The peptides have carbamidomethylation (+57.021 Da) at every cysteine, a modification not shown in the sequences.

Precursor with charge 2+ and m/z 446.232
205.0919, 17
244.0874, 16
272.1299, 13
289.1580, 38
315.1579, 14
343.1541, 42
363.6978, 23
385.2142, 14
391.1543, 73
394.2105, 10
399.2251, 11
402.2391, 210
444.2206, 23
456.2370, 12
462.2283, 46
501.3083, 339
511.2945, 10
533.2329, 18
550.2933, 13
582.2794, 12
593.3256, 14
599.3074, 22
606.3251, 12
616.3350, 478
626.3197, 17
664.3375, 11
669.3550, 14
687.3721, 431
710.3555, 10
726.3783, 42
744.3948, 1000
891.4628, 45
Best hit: FGADVINR [near certain, 99%]
PTMs: none
Chemical formula: C39H62N12O12
Share of listed intensity explained: 92%
Precursor neutral mass: 890.449 Da
Residues the ladder does not order: N7-R8
Annotation:
b2	205.0919
internal-GAD	244.0874
y2-NH3	272.1299
y2	289.1580
internal-GADV	343.1541
y7-H2O++	363.6978
y3-NH3	385.2142
b4	391.1543
y3	402.2391
y4	501.3083
y5-NH3	599.3074
y5	616.3350
y6-H2O	669.3550
y6	687.3721
y7-H2O	726.3783
y7	744.3948
precursor	891.4628

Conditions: Digestion: trypsin.